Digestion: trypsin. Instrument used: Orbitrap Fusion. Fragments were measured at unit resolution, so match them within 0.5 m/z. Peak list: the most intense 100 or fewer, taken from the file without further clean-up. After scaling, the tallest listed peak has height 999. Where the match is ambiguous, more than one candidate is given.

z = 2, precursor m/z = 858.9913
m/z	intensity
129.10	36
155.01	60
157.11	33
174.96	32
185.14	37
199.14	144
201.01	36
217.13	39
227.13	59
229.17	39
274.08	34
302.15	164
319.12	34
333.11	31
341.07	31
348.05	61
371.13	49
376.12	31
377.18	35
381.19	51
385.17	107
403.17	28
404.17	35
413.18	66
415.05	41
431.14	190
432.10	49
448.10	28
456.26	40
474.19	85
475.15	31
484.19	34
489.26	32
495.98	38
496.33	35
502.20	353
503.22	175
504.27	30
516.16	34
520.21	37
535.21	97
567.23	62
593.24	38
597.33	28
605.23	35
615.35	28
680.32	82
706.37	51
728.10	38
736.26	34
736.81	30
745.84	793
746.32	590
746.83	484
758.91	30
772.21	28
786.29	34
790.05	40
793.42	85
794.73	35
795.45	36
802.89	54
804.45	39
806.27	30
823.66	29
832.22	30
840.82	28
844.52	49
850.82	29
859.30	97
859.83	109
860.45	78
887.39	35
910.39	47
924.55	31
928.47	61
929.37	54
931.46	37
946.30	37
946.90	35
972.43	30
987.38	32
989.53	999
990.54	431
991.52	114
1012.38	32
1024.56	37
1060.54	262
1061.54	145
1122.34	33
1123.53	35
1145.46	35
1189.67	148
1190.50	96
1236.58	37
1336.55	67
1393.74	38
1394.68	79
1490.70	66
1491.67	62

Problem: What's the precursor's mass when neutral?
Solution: 1715.968 Da = 2 × (m/z − 1.00728).

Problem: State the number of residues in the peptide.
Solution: Number of residues: 16.

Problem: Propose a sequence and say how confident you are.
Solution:
- LIPGFEAPVLLAYSAR 99%

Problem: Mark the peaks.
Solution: 157.11 [y1-H2O], 199.14 [a2], 227.13 [b2], 229.17 [y2-NH3], 333.11 [y3], 381.19 [b4], 496.33 [y4], 567.23 [y5], 680.32 [y6], 745.84 [y14^2], 793.42 [y7], 924.55 [b9], 989.53 [y9], 990.54 [y9 M+1], 1060.54 [y10], 1061.54 [y10 M+1], 1189.67 [y11], 1190.50 [y11 M+1], 1393.74 [y13], 1490.70 [y14], 1491.67 [y14 M+1]

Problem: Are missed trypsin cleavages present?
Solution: There are none.